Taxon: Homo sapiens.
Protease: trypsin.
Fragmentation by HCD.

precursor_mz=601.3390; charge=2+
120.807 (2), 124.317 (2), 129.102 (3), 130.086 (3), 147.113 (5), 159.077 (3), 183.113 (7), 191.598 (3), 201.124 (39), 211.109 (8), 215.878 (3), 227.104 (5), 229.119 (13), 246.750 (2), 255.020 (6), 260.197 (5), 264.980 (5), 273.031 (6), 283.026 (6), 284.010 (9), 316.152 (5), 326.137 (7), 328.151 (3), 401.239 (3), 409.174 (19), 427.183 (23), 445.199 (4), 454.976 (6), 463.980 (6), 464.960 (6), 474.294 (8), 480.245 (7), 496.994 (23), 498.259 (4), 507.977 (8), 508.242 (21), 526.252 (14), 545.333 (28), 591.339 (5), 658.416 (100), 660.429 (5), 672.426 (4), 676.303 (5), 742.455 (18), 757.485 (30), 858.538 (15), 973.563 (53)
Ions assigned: 658.416 y(6) | 973.563 y(9) | 201.124 a(2) | 757.485 y(7) | 545.333 y(5) | 427.183 b(4)-H2O | 858.538 y(8) | 526.252 b(5)-H2O | 229.119 b(2) | 211.109 b(2)-H2O | 474.294 y(4) | 326.137 b(3)-H2O | 147.113 y(1) | 260.197 y(2) | 316.152 a(3) | 445.199 b(4) | 130.086 y(1)-NH3 | 129.102 y(1)-H2O
Proposed peptide: EVN[+0.9840]TVLADVIK - 99%
Explained intensity: 64%
Backbone bonds with an ion: 8 of 10
Precursor neutral mass: 1200.663 Da
Stretches of unproven order: E1-V2, D8-V9